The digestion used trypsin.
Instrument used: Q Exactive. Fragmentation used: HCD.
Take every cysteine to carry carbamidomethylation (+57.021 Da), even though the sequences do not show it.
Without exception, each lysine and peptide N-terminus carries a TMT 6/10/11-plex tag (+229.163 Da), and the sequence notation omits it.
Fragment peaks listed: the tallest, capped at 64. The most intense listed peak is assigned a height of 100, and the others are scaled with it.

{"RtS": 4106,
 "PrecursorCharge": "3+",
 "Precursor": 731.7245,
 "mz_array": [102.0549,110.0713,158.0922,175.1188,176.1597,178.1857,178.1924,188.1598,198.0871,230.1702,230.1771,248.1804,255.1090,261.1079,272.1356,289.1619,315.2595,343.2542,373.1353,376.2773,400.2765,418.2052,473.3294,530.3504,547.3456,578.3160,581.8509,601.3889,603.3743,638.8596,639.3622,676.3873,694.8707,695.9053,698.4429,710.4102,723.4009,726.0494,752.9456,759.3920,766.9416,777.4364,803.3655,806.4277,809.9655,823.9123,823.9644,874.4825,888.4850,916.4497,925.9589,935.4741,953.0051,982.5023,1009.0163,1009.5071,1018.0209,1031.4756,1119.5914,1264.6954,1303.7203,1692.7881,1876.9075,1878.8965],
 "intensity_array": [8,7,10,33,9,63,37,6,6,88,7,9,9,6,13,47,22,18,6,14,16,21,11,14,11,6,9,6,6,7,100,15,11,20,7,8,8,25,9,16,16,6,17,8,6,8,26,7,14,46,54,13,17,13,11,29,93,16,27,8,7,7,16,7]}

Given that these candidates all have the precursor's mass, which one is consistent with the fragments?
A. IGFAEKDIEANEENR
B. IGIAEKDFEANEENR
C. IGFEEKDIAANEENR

(C)

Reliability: 99%
Fragment annotation:
102.0549: Imm-E
158.0922: y1-NH3
175.1188: y1
230.1702: whole tag
272.1356: y2-NH3
289.1619: y2
315.2595: a1
343.2542: b1
373.1353: int. NEE
400.2765: b2
418.2052: y3
547.3456: b3
581.8509: b6^2
639.3622: b7^2
676.3873: b4
694.8707: y10^2
695.9053: b8^2
726.0494: precursor-NH3^3
759.3920: y11^2
766.9416: b10^2
803.3655: y7
823.9123: y12^2
823.9644: b11^2
888.4850: b12^2
916.4497: y8
925.9589: y14^2
953.0051: b13^2
1031.4756: y9